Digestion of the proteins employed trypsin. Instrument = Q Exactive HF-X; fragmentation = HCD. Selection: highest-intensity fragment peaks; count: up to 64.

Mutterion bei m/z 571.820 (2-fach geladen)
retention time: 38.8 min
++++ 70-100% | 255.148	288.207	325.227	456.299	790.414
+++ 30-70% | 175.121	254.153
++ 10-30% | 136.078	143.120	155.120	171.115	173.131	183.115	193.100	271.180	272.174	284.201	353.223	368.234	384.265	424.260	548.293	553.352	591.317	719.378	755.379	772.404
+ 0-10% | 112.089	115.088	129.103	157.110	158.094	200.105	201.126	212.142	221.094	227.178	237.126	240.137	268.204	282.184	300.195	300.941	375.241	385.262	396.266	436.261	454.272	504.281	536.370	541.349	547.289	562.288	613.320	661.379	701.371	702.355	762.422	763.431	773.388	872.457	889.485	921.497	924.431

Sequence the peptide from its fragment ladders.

Precursor record: m/z 571.820 | charge 2+ | neutral mass 1141.625 Da.

y ladder as read from the C-terminus, with water plus a proton (19.018) as the base:
y1 175.121: +156.103 = R
y2 288.207: +113.086 = L/I
y4 504.281: +216.074 = possibly C + L/I, or D + T, or E + S (order not shown)
y5 591.317: +87.036 = S
y6 719.378: +128.061 = Q
y7 790.414: +71.036 = A
y8 889.485: +99.071 = V
Beyond the last y ion, up to the whole peptide (MH+): 253.15 = possibly P + R (order not shown)

b ions in order from the N-terminus, measured from a proton (1.007):
b2 171.115: +170.108 = possibly A + V, or G + L/I (order not shown)
b3 254.153: +83.038 = T(-18.01)
b4 353.223: +99.070 = V
b5 424.260: +71.037 = A

Together the steps give <gap 170.108>T[Dehydrated]VAQS<gap 216.074>LR, with each open stretch written as its mass. Mass does not tell L from I, so L stands for either.

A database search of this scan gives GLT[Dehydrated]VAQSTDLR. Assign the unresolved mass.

GL weighs 170.106, for the gap of 170.108.
TD weighs 216.075, for the gap of 216.074.
The peptide's calculated mass is 1141.609 Da.

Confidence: 90%
Fragment assignments:
790.414  y7
325.227  a4
288.207  y2
175.121  y1
254.153  b3
719.378  y6
591.317  y5
271.180  y2-NH3
143.120  a2
155.120  int T[Dehydrated]V-CO
353.223  b4
171.115  b2
772.404  y7-H2O
183.115  int T[Dehydrated]V
424.260  b5
702.355  y6-NH3
158.094  y1-NH3
396.266  a5
773.388  y7-NH3
889.485  y8
701.371  y6-H2O
112.089  R-NH3 immonium
504.281  y4
872.457  y8-NH3
200.105  int AQ
157.110  y1-H2O